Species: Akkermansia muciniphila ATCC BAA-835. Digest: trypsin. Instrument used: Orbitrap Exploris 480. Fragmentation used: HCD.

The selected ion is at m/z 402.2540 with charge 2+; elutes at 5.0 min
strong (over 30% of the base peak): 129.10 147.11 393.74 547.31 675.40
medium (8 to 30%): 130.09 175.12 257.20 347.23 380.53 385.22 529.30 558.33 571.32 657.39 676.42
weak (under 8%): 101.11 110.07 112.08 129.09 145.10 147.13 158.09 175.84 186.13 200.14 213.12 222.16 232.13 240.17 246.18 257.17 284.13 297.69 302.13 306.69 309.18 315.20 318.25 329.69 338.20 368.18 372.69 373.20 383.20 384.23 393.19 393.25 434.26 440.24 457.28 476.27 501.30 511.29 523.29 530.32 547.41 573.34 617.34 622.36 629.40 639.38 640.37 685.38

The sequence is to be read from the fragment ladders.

With a charge of 2+, the precursor at m/z 402.2540 amounts to 802.493 Da as a neutral molecule.

y ladder as read from the C-terminus, with water plus a proton (19.018) as the base:
y1 147.11: +128.09 = K
y2 246.18: +99.07 = V
y3 347.23: +101.05 = T
y4 476.27: +129.04 = E
y5 547.31: +71.04 = A
y6 675.40: +128.09 = K
End of the y ladder to MH+: 128.10 = K

The b ions, taken from the N-terminus, build up from a proton (1.007):
b2 257.20: +256.19 = tentatively K + K
b4 457.28: +200.08 = a gap that may be A + E, or C + P (this step gives no order)
b5 558.33: +101.05 = T
b6 657.39: +99.06 = V
How far from the last b ion to MH+ minus water? 128.10 = K

The peptide matched here is KKAETVK; its mass is calculated as 802.491 Da.

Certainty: almost certain, 99%
Ions assigned: 147.11 y1 +K, 246.18 y2 +V, 347.23 y3 +T, 476.27 y4 +E, 547.31 y5 +A, 675.40 y6 +K, 338.20 y6++, 257.20 b2 +KK, 457.28 b4 +AE, 558.33 b5 +T, 657.39 b6 +V, 129.10 y1-H2O, 130.09 y1-NH3, 529.30 y5-H2O, 329.69 y6-NH3++, 240.17 b2-NH3, 639.38 b6-H2O, 640.37 b6-NH3, 101.11 a1, 629.40 a6, 393.25 precursor-H2O++, 393.74 precursor-NH3++, 284.13 int. AET-H2O, 302.13 int. AET